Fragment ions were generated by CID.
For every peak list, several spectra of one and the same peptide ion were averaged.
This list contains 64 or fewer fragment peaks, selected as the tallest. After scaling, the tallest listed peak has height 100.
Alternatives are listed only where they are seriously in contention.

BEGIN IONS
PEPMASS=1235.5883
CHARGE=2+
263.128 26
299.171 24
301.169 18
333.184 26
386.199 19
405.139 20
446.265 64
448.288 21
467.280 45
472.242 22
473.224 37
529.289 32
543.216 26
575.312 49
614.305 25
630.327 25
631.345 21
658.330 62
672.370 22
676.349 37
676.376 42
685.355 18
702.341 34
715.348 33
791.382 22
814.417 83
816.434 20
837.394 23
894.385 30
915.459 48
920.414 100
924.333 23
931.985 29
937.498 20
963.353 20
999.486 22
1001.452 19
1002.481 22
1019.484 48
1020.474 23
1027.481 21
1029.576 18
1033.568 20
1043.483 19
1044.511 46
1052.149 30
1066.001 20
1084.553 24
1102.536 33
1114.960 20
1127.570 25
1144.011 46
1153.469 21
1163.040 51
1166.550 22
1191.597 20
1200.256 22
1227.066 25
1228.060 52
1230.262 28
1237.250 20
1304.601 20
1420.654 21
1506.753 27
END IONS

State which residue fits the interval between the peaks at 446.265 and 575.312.
The match is glutamate (E): gap 129.047, residue mass 129.043.

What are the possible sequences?
IASGSIEGVTEEMFVEDTELWK
P(correct): 0.99

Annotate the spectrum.
y2 333.184, y3 446.265, b6 529.289, y4 575.312, a7 630.327, b7 658.330, y5 676.349, b8 715.348, y6 791.382, b9 814.417, b10 915.459, y7 920.414, y8-H2O 1001.452, y8-NH3 1002.481, y8 1019.484, y8+i 1020.474, b11 1044.511, y9 1166.550, p-NH3²⁺ 1227.066, b13 1304.601

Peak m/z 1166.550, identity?
At m/z 1166.550: y9, corresponding to the last 9 residues (FVEDTELWK), charge 1+.

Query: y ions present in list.
y2, y3, y4, y5, y6, y7, y8 and y9.

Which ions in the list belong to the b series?
b6, b7, b8, b9, b10, b11 and b13.

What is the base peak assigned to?
The m/z 920.414 peak is y7, meaning the last 7 residues (EDTELWK), charge 1+.